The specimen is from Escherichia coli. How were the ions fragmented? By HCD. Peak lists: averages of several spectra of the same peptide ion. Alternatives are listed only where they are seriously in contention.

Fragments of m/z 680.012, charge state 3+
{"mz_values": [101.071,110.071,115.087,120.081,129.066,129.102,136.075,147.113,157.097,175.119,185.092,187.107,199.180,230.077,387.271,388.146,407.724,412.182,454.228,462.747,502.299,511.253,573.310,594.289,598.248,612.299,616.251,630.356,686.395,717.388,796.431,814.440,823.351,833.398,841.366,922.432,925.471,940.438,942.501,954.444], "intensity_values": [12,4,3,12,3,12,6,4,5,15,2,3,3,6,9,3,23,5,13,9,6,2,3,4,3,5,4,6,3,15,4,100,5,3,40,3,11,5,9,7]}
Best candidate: LPQVEGT[Carbamyl]GGDVQPSQDLVR - fairly high
Modifications: carbamylation on T7
Molecular formula: C85H140N26O32
Bond coverage: 7 of 18
Residues whose order the peaks leave open: L1-V11, L17-V18
Peak identities: y1 = 175.12, y3 = 387.27, y4 = 502.30, y5 = 630.36, y6 = 717.39, y7 = 814.44, y7(2+) = 407.72, y8 = 942.50, y7-H2O = 796.43, y8-NH3 = 925.47, y8-H2O(2+) = 462.75, internal PS-CO = 157.10, internal PS = 185.09, internal GGD = 230.08, internal EGT[Carbamyl]G = 388.15, internal PQVE = 454.23, internal PQVEG = 511.25, Imm-Q = 101.07